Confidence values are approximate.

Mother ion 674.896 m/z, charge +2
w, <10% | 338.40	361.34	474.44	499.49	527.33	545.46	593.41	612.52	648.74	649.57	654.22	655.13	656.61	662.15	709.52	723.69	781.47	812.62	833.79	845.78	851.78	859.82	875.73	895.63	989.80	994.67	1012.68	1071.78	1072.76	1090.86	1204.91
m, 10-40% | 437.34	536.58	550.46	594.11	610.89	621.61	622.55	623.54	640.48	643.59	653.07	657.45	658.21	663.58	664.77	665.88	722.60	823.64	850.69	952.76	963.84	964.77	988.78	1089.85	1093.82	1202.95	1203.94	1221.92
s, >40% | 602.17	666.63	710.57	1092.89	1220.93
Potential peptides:
  KQEIQTFITIK: very strong
Modifications: none
Chemical formula: C62H105N15O18
Explained intensity: 46%
Backbone bonds with an ion: 10 of 10
Protein: ACT domain-containing protein (SELMODRAFT_101399, D8RTC8)
Protein's organism: Selaginella moellendorffii
Order not shown by the fragments: none
Peak annotations:
mz,ion
361.34,y(3)
474.44,y(4)
499.49,b(4)
602.17,b(10)^2+ or y(10)-18^2+
621.61,y(5)
710.57,b(6)-18
722.60,y(6)
723.69,y(6) M+1
850.69,y(7)
851.78,y(7) M+1
875.73,b(7)
963.84,y(8)
964.77,y(8) M+1
988.78,b(8)
989.80,b(8) M+1
1071.78,b(9)-18
1089.85,b(9)
1090.86,b(9) M+1
1092.89,y(9)
1093.82,y(9) M+1
1202.95,b(10)
1220.93,y(10)
1221.92,y(10) M+1

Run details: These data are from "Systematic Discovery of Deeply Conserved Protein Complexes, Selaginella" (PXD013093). The sample under study is from Selaginella moellendorffii. Proteins were digested with trypsin. The experiment used Orbitrap Fusion Lumos as its mass spectrometer. Expect fragment mass errors of up to 0.5 m/z.